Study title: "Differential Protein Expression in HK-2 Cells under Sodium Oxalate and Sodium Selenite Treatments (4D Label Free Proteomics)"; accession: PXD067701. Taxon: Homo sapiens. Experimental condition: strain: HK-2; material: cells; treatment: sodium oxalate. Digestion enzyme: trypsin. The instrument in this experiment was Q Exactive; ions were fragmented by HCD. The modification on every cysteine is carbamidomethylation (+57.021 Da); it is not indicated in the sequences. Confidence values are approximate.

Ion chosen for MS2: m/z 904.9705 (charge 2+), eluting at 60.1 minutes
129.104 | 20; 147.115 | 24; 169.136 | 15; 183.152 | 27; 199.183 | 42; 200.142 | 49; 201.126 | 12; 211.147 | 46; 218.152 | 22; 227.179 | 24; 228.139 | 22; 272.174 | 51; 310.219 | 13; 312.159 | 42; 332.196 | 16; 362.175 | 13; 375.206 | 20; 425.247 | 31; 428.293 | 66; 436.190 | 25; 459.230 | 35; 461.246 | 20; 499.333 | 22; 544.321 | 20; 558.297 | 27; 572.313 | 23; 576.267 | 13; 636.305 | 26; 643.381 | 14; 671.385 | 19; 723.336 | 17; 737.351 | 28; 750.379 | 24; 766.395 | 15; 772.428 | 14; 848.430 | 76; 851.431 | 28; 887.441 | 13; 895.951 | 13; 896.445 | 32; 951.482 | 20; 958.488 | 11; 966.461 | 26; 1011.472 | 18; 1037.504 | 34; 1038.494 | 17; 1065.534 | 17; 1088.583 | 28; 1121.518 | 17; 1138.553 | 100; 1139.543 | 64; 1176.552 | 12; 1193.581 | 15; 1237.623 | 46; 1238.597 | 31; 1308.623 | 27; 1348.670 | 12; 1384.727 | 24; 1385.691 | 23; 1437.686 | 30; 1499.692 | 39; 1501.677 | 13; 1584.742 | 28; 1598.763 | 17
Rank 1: LPVDFVTADKFDENAK, 99%
PTMs: none | Monoisotopic mass: 1807.8992 Da | Mass error: +15.0 ppm | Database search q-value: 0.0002 | Source protein: Phosphoglycerate kinase 1 (PGK1, P00558) | Protein positions: 282-297 | Neutral mass: 1807.926 Da | Order not shown by the fragments: none
Fragment annotation: y1-H2O = 129.10, y1 = 147.12, a2 = 183.15, y2-H2O = 200.14, y2-NH3 = 201.13, b2 = 211.15, y2 = 218.15, b3 = 310.22, int(PVD) = 312.16, y3 = 332.20, int(VDF) = 362.18, b4 = 425.25, int(PVDF) = 459.23, y4 = 461.25, a5 = 544.32, int(PVDFV) = 558.30, b5 = 572.31, y5 = 576.27, b6 = 671.39, y6 = 723.34, b7 = 772.43, y15^2+ = 848.43, y7 = 851.43, precursor-H2O^2+ = 895.95, precursor-NH3^2+ = 896.45, b9 = 958.49, y8 = 966.46, y9 = 1037.50, y10-NH3 = 1121.52, y10 = 1138.55, y11 = 1237.62, b12 = 1348.67, y13 = 1499.69, y14 = 1598.76